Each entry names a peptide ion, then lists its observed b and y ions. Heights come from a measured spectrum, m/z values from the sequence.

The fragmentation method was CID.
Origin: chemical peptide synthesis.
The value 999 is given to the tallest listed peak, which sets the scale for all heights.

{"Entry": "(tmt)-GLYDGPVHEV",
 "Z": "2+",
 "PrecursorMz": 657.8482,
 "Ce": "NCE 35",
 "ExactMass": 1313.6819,
 "moz": [384.188, 400.276, 534.787, 563.339, 580.309, 599.309, 637.330, 678.366, 735.387, 752.357, 832.440, 931.509, 1068.568],
 "intensity": [150, 10, 639, 30, 20, 999, 310, 539, 70, 10, 10, 490, 30],
 "ann": ["y3", "b2", "b8++", "b3", "y5", "b9++", "y6", "b4", "b5", "y7", "b6", "b7", "b8"]}

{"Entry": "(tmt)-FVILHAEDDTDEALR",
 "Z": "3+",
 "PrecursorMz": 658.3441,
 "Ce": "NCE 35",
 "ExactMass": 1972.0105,
 "moz": [359.240, 377.239, 420.271, 455.789, 476.307, 488.283, 520.311, 577.824, 589.391, 603.310, 635.337, 636.279, 685.861, 692.821, 702.475, 704.357, 743.375, 798.897, 807.896, 819.384, 839.534, 843.415, 899.957, 910.571, 934.411, 1063.454, 1134.491, 1271.550],
 "intensity": [60, 30, 430, 310, 90, 230, 260, 250, 360, 60, 280, 350, 40, 20, 999, 240, 340, 10, 150, 190, 60, 140, 40, 20, 250, 330, 380, 20],
 "ann": ["y3", "b1", "b5++", "b6++", "b2", "y4", "b7++", "b8++", "b3", "y5", "b9++", "y11++", "b10++", "y12++", "b4", "y6", "b11++", "y14++", "b12++", "y7", "b5", "b13++", "b14++", "b6", "y8", "y9", "y10", "y11"]}

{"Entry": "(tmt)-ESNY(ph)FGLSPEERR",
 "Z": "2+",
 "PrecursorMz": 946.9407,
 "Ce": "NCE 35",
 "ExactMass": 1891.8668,
 "moz": [331.220, 359.213, 387.199, 443.741, 446.245, 460.263, 472.251, 545.786, 560.288, 589.305, 667.300, 686.358, 724.322, 767.838, 773.390, 803.317, 859.885, 886.474, 950.386, 1007.407, 1090.564, 1120.491, 1207.523, 1304.576, 1333.594, 1433.619, 1447.637, 1534.669, 1562.661, 1718.762],
 "intensity": [380, 480, 10, 110, 170, 370, 60, 100, 250, 50, 50, 999, 170, 260, 829, 420, 909, 410, 10, 160, 400, 669, 230, 30, 120, 679, 80, 519, 689, 569],
 "ann": ["y2", "b1", "y6++", "y7++", "b2", "y3", "y8++", "y9++", "b3", "y4", "y10++", "y5", "y11++", "y12++", "y6", "b4", "b12++", "y7", "b5", "b6", "y9", "b7", "b8", "b9", "y10", "b10", "y11", "y12", "b11", "b12"]}

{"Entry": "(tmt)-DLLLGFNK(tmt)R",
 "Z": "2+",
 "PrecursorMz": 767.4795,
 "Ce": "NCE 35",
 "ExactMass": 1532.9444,
 "moz": [345.197, 425.758, 458.281, 482.301, 532.377, 538.843, 571.365, 595.385, 646.420, 680.424, 684.449, 741.471, 793.488, 850.510, 888.539, 963.594, 1002.582, 1076.678, 1189.762, 1359.840],
 "intensity": [150, 10, 140, 20, 30, 30, 190, 999, 40, 80, 140, 70, 30, 220, 30, 160, 20, 90, 90, 90],
 "ann": ["b1", "y5++", "b2", "y6++", "y2", "y7++", "b3", "y8++", "y3", "b8++", "b4", "b5", "y4", "y5", "b6", "y6", "b7", "y7", "y8", "b8"]}

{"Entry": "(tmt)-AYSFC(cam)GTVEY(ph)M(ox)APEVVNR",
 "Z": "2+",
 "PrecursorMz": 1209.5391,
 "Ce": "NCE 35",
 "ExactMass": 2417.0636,
 "moz": [388.230, 464.271, 487.299, 551.303, 587.752, 616.341, 652.273, 698.371, 701.807, 713.394, 752.331, 780.842, 784.431, 858.402, 860.857, 915.423, 931.467, 934.391, 977.907, 1016.471, 1059.439, 1115.539, 1174.496, 1244.582, 1303.539, 1402.607, 1487.612, 1503.655, 1560.676, 1634.647, 1705.684, 1720.707, 1802.737, 1867.775, 1931.779, 1954.807],
 "intensity": [100, 210, 240, 180, 20, 50, 180, 170, 20, 599, 20, 70, 200, 310, 70, 130, 130, 210, 80, 240, 70, 400, 999, 300, 110, 140, 120, 60, 110, 80, 220, 40, 20, 100, 50, 80],
 "ann": ["y3", "b2", "y4", "b3", "y9++", "y5", "y10++", "b4", "y11++", "y6", "y12++", "y13++", "y7", "b5", "y14++", "b6", "y8", "y15++", "y16++", "b7", "y17++", "b8", "y9", "b9", "y10", "y11", "b10", "y12", "y13", "b11", "b12", "y14", "b13", "y15", "b14", "y16"]}

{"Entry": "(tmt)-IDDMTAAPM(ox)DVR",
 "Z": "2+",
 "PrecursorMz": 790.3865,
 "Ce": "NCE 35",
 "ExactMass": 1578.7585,
 "moz": [274.187, 458.281, 573.308, 633.302, 704.340, 876.433, 947.471, 1007.465, 1122.492, 1306.586],
 "intensity": [888, 444, 999, 111, 222, 222, 555, 555, 222, 888],
 "ann": ["y2", "b2", "b3", "y5", "y6", "b6", "b7", "y9", "y10", "b10"]}